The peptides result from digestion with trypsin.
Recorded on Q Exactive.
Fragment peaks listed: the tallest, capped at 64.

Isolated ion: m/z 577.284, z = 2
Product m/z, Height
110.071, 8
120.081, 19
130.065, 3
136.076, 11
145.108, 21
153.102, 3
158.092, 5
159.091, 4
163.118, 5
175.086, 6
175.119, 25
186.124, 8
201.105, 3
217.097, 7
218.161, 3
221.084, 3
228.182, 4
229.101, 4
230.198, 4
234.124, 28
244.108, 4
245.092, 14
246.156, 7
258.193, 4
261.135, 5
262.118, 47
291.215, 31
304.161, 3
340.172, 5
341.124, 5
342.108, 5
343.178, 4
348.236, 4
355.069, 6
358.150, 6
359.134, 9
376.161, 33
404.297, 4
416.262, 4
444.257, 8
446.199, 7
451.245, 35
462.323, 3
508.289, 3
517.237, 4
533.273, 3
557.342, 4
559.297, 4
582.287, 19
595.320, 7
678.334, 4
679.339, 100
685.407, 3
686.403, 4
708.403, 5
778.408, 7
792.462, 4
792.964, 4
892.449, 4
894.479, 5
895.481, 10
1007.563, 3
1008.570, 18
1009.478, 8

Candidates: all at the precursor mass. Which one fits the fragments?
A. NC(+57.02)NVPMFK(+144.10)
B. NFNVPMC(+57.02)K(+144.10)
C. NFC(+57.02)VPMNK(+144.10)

B, namely NFNVPMC(+57.02)K(+144.10).

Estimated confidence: confident, 99%
Fragment ions: 120.081 is imm(F), 145.108 is whole tag, 201.105 is int PM-CO, 229.101 is int PM, 234.124 is a2+, 244.108 is b2-H2O+, 245.092 is b2-NH3+, 262.118 is b2+, 291.215 is y1+, 340.172 is y4++, 358.150 is b3-H2O+, 359.134 is b3-NH3+, 376.161 is b3+, 451.245 is y2+, 582.287 is y3+, 679.339 is y4+, 778.408 is y5+, 892.449 is y6+